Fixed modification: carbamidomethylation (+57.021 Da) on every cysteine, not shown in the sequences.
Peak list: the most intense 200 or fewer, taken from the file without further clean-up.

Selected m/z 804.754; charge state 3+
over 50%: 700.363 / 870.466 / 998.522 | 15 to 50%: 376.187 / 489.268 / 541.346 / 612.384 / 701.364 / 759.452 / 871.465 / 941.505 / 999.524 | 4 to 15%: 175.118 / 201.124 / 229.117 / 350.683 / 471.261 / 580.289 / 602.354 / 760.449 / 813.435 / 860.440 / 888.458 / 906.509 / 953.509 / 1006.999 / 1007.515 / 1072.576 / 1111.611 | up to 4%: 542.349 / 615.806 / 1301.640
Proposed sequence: EVFLIEEPMAAAIGAGLPVEEAR
Probability: 99%
Elemental formula: C108H174N26O34S | Theoretical neutral mass: 2411.2406 Da | Bonds covered: 12 of 22 | Protein's organism: Pseudomonas putida | Precursor neutral mass: 2411.240 Da
Fragment annotation: 175.118 -> y1; 201.124 -> a2; 229.117 -> b2; 350.683 -> y6(2+); 376.187 -> b3; 471.261 -> y9(2+); 489.268 -> b4; 602.354 -> b5; 700.363 -> y6; 701.364 -> y6+i; 813.435 -> y7; 860.440 -> b7; 870.466 -> y8; 871.465 -> y8+i; 941.505 -> y9; 998.522 -> y10; 999.524 -> y10+i; 1111.611 -> y11; 1301.640 -> b12

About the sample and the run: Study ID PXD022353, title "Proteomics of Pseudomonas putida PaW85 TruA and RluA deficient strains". Source organism: Pseudomonas putida KT2440. Conditions of this sample: strain: PaW85 (KT2440 isogenic); material: whole cells; genotype: wild type; medium: M9 glucose + casamino acids; time: mid-log phase. Digestion protease: trypsin. The instrument used was LTQ Orbitrap XL.